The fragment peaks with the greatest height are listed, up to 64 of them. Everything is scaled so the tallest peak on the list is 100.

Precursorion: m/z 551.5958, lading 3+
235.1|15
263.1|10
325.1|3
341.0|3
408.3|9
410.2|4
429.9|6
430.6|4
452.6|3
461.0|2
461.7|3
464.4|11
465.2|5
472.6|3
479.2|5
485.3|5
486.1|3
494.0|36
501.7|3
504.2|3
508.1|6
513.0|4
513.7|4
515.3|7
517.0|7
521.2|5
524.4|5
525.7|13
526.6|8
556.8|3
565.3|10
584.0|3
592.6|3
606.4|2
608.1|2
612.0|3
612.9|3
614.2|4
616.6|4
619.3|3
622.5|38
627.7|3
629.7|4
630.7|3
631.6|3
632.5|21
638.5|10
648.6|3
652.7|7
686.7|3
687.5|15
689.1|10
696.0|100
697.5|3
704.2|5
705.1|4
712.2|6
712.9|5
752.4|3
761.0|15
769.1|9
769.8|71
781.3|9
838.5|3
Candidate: DFFNGKEPC[+57.0215]KSINP 99%
Modifications: carbamidomethylation on C9
Elemental formula: C73H109N19O23S
Monoisotopic mass: 1651.7664 Da
Precursor error: -0.5 ppm
Explained intensity: 37%
Backbone bonds with an ion: 4 of 13
Fragment annotation: {"a2": 235.1, "b2": 263.1, "y7++": 408.3, "b3": 410.2, "y12+++ or y8-NH3++": 464.4, "b4": 524.4, "y10++": 565.3, "y11++": 622.5, "y12++": 696.0, "y13++ or b13++": 769.1, "b7": 838.5}

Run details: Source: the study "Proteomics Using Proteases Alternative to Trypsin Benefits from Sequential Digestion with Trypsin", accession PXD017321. The sample originates from Schizosaccharomyces pombe OY26. Sample details: strain: oy26; material: whole cell lysate; extract: in-gel digest with AspN. Protein cleavage by Asp-N. The measurements used LTQ Orbitrap Elite as the mass spectrometer and CID for fragmentation. Fragment tolerance: 0.5 m/z.